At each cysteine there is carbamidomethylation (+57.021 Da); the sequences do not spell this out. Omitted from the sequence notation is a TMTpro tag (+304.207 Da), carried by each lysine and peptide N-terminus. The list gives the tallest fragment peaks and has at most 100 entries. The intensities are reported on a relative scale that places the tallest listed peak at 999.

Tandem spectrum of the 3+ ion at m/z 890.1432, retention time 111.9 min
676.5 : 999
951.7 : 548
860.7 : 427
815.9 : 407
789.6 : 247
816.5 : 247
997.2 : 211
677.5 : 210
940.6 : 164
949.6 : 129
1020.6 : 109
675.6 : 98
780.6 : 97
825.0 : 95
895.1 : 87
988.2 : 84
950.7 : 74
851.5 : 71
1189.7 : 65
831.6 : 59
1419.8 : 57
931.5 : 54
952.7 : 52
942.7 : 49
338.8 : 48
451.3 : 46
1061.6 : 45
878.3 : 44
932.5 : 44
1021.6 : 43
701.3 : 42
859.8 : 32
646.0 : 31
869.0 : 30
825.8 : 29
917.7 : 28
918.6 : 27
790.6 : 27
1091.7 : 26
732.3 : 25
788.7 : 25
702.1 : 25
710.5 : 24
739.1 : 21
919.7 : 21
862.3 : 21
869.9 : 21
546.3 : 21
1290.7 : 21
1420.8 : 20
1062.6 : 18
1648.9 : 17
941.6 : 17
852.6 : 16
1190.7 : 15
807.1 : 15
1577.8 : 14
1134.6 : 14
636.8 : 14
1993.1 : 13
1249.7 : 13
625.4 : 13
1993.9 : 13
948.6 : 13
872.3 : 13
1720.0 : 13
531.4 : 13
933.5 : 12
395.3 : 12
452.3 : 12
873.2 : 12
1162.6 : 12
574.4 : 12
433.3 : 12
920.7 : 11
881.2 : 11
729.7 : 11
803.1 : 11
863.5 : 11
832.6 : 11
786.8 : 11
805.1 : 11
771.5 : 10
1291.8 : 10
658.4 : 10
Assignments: 451.3 = y1 +K, 676.5 = y3 +PQ, 338.8 = y3++, 949.6 = y5 +CI, 1020.6 = y6 +A, 1091.7 = y7 +A, 1249.7 = y9 +GT, 869.0 = y13++, 831.6 = b5, 1061.6 = b7 +TE, 1189.7 = b8 +Q, 1290.7 = b9 +T, 646.0 = b9++, 1419.8 = b10 +E, 710.5 = b10++, 739.1 = b11++ +G, 1577.8 = b12 +T, 1648.9 = b13 +A, 825.0 = b13++, 860.7 = b14++ +A, 940.6 = b15++ +C, 1993.1 = b16 +I, 997.2 = b16++, 780.6 = b12-H2O++, 815.9 = b13-H2O++, 851.5 = b14-H2O++, 988.2 = b16-H2O++, 789.6 = y4 or b12++, 452.3 = y1 iso1, 677.5 = y3 iso1, 832.6 = b5 iso1, 950.7 = y5 iso1, 1021.6 = y6 iso1, 1062.6 = b7 iso1, 1190.7 = b8 iso1, 1291.8 = b9 iso1, 1420.8 = b10 iso1, 1993.9 = b16 iso1
ID: QLGEVTEQTEGTAACIPQK
Posterior probability: 99%
Modified residues: only the fixed ones
Calculated monoisotopic mass: 2667.4035 Da
Precursor mass error: +1.6 ppm
Explained intensity: 68%
Bonds covered: 13 of 18
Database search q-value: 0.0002
From protein: Next to BRCA1 gene 1 protein (NBR1, Q14596)
Location: 519-537
Species: Homo sapiens
Measured neutral mass: 2667.408 Da
Order not fixed by the main ion series: Q1-V5, P17-Q18

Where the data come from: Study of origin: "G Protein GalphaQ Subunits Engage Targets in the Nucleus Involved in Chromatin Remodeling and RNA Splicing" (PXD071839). Species: Homo sapiens. The digesting enzyme was trypsin. The peptide ions were fragmented by CID; the mass spectrometer was Orbitrap Fusion. Fragment m/z values are accurate only to about 0.5.